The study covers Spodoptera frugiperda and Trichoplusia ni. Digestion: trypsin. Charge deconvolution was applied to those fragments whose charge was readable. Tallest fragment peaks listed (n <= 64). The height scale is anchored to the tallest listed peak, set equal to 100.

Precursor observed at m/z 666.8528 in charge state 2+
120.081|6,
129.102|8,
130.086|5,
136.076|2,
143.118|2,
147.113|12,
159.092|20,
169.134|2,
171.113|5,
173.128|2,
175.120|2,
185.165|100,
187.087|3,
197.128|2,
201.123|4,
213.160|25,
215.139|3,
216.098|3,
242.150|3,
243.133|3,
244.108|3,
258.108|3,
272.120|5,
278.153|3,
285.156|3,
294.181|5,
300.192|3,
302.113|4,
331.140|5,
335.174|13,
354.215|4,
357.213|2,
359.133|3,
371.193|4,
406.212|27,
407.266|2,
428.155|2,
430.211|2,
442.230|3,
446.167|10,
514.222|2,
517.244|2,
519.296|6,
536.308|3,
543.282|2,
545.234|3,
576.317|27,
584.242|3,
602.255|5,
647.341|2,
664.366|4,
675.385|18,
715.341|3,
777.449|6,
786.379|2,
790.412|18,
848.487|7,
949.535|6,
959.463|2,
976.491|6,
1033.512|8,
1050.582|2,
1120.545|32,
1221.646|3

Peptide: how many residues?
13 residues long.

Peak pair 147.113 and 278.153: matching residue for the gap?
Measured gap 131.040 versus residue mass 131.040: a match to methionine (M).

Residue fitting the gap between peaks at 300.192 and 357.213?
The step is 57.021; glycine (G) has residue mass 57.021 and matches it.

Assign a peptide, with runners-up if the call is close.
VISGWDVGIAGMK
How sure: very high

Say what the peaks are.
y1 at 147.113; y2 at 278.153; y3 at 335.174; y4 at 406.212; y5 at 519.296; y6 at 576.317; y7 at 675.385; y8 at 790.412; y9 at 976.491; y10 at 1033.512; y11 at 1120.545; b2 at 213.160; b3 at 300.192; b4 at 357.213; y1-H2O at 129.102; y1-NH3 at 130.086; y9-NH3 at 959.463; a2 at 185.165; internal-GI-CO at 143.118; internal-GI at 171.113; internal-IS-CO at 173.128; internal-IS at 201.123; internal-GIA at 242.150; internal-GW at 244.108; internal-WD at 302.113; internal-SGW at 331.140; internal-GWD at 359.133; internal-SGWD at 446.167; imm W at 159.092

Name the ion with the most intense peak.
The signal at m/z 185.165 is annotated a2: the first 2 residues (VI), charge 1+, minus CO.

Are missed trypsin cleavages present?
No, none.

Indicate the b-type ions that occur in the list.
b2, b3 and b4.